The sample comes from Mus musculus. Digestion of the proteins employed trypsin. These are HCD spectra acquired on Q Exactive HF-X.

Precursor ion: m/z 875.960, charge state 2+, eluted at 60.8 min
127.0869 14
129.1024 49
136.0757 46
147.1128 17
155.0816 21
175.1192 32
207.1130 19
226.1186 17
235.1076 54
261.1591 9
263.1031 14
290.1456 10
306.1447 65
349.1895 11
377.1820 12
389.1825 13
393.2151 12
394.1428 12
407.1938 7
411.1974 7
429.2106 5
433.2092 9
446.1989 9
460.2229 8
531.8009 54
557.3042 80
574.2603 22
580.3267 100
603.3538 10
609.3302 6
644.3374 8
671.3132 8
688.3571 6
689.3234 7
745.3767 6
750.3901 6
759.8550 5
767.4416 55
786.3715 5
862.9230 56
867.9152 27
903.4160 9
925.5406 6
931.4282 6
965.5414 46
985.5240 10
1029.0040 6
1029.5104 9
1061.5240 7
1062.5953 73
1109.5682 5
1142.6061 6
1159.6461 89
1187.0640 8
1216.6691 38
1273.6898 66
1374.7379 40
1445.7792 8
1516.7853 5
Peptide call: YAAATGGPPPTPLPGLDR
Estimated confidence: firm, 99%
Modifications: none; Theoretical neutral mass: 1749.9050 Da; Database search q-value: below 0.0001; From protein: Zinc finger protein GLI2 (Gli2, Q0VGT2); Position in protein: 875-892; Neutral mass: 1749.905 Da
Marked peaks:
| m/z | ion |
|---|---|
| 175.1192 | y1+ |
| 290.1456 | y2+ |
| 557.3042 | y5+ |
| 767.4416 | y7+ |
| 965.5414 | y9+ |
| 1062.5953 | y10+ |
| 531.8009 | y10++ |
| 1159.6461 | y11+ |
| 580.3267 | y11++ |
| 1216.6691 | y12+ |
| 1273.6898 | y13+ |
| 1374.7379 | y14+ |
| 1445.7792 | y15+ |
| 235.1076 | b2+ |
| 306.1447 | b3+ |
| 377.1820 | b4+ |
| 689.3234 | b8+ |
| 786.3715 | b9+ |
| 750.3901 | y16-NH3++ |
| 460.2229 | b5-H2O+ |
| 574.2603 | b7-H2O+ |
| 671.3132 | b8-H2O+ |
| 207.1130 | a2+ |
| 349.1895 | a4+ |
| 127.0869 | int GP-CO |
| 155.0816 | int GP |
| 393.2151 | int PPPT |
| 603.3538 | int PPPTPL |
| 136.0757 | Imm-Y |